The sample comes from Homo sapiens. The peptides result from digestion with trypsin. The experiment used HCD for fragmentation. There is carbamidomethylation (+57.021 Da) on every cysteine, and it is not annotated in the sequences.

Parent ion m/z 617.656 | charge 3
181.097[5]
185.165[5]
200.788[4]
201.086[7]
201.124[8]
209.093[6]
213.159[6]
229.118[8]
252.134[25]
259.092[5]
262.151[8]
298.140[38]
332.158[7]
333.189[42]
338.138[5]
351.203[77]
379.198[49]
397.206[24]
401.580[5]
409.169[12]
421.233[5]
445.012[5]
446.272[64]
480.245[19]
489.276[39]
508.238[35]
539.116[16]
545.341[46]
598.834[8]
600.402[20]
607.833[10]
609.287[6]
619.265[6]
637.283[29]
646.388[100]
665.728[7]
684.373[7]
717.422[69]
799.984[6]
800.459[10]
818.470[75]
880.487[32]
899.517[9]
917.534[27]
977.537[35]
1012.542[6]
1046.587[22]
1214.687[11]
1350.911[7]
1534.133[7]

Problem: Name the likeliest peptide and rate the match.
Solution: [-17.0265]-QPAVEEPAEVTATVLASR, 0.99

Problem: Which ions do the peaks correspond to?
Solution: y6 (646.388) | a4 (351.203) | y8 (818.470) | y7 (717.422) | y4 (446.272) | b4 (379.198) | y5 (545.341) | y3 (333.189) | int. EPA (298.140) | b5 (508.238) | b6 (637.283) | y9 (917.534) | a3 (252.134) | int. PAVE (397.206) | y10 (1046.587) | a5 (480.245) | y12 (1214.687) | y8-H2O (800.459) | y12++ (607.833) | y9-H2O (899.517) | y2 (262.151) | int. VE (229.118) | y12-H2O++ (598.834) | int. VT (201.124) | int. AE (201.086) | int. VL (213.159) | b6-H2O (619.265) | b2 (209.093) | a6 (609.287) | a2 (181.097) | int. VL-CO (185.165) | int. EE (259.092)